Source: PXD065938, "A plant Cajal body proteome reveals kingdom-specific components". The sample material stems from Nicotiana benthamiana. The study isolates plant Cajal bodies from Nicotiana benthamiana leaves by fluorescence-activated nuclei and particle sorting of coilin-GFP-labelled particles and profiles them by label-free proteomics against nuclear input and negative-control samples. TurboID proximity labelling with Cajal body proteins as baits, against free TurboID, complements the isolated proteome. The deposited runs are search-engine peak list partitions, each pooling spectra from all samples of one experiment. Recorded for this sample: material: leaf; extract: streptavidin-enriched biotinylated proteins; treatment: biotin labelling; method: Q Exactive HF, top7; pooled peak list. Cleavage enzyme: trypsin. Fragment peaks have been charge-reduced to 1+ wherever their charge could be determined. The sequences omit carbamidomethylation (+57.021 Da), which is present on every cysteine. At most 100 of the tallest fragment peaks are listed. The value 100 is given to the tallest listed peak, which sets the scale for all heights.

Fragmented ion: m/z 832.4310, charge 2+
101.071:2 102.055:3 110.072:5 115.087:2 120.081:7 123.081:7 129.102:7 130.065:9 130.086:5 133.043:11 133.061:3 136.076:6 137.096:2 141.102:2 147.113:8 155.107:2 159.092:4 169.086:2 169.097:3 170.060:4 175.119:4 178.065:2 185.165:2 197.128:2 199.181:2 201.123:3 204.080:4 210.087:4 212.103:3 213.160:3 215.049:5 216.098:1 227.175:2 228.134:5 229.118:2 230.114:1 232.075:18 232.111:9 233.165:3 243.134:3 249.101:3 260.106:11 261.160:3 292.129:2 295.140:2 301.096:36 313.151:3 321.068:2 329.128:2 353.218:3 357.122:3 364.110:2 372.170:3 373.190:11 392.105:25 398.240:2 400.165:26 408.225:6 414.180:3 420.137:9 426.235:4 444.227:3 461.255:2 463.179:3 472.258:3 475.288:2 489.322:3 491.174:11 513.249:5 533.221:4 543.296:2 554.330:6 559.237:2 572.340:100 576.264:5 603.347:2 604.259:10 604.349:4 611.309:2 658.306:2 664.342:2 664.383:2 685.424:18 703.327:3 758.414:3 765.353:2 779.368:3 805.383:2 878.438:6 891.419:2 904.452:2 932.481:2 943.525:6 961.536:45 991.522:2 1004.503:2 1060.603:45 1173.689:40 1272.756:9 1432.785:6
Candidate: ACCVLVEFLPGGTLK
Reliability: confident, 99%
Modified residues: only the fixed ones
Molecular formula: C74H122N18O21S2
Theoretical neutral mass: 1662.8473 Da
Precursor error: +0.1 ppm
Intensity explained: 68%
Backbone bonds with an ion: 9 of 14
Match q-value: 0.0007
Ion assignments: 572.340 y(6), 1060.603 y(10), 961.536 y(9), 1173.689 y(11), 392.105 b(3), 232.075 b(2), 685.424 y(7), 373.190 int CVL, 491.174 b(4), 133.043 imm C(cam), 260.106 int CV, 604.259 b(5), 232.111 int CV-CO, 1272.756 y(12), 420.137 int CCV, 147.113 y(1), 129.102 y(1)-H2O, 120.081 imm F, 943.525 y(9)-H2O, 1432.785 y(13), 554.330 y(6)-H2O, 576.264 a(5), 130.086 y(1)-NH3, 426.235 int PGGTL, 533.221 int CCVL, 204.080 a(2), 703.327 b(6), 463.179 a(4), 233.165 int FL-CO, 261.160 int FL, 102.055 imm E, 212.103 int PGG, 213.160 int VL, 313.151 int PGGT, 472.258 int CVLV, 201.123 int VE-CO, 229.118 int VE, 321.068 int CC, 364.110 a(3), 185.165 int VL-CO, 475.288 y(5), 216.098 int GGT